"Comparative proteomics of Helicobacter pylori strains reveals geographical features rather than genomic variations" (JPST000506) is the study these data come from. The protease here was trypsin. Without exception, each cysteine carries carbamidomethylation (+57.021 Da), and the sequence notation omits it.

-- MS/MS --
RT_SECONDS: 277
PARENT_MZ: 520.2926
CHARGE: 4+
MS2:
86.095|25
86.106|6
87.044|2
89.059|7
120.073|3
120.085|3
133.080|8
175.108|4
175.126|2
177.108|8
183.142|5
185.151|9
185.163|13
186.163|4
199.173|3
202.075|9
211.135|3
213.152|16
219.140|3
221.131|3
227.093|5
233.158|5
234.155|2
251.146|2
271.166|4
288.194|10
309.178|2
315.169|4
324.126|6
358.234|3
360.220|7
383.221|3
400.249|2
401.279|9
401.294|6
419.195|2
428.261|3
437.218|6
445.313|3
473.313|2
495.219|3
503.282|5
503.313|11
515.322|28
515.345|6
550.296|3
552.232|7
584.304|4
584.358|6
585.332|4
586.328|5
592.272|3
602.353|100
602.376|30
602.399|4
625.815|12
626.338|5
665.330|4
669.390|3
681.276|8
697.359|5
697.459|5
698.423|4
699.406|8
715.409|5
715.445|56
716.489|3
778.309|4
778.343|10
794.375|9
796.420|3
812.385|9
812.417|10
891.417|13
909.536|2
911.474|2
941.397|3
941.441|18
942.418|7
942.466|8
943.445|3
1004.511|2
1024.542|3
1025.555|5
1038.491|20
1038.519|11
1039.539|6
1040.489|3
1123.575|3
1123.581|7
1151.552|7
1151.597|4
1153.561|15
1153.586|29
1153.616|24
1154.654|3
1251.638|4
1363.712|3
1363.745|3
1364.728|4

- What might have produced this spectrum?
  {"IVFLGEHLDEPIISNLIR": "very high"}

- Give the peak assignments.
  - imm. L/I, 86.095
- a_2, 185.163
- y_3, 401.294
- a_4, 445.313
- b_4, 473.313
- EHLD internal, 495.219
- y_4, 515.322
- y_5-H2O, 584.358
- y_10++, 585.332
- y_5, 602.353
- b_11++, 625.815
- y_6-NH3, 698.423
- y_6, 715.445
- b_7, 796.420
- b_8, 909.536
- b_9, 1024.542
- b_10, 1153.586
- b_12, 1363.712

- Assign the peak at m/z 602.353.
  The peak at m/z 602.353 is y_5: the last 5 residues (SNLIR), charge 1+.

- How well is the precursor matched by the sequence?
  Theory gives m/z 520.2966; the error is then -7.6 ppm.

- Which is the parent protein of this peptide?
  Methionine import ATP-binding protein MetN (metN, Q9ZJ34, Helicobacter pylori), residues 256 to 273.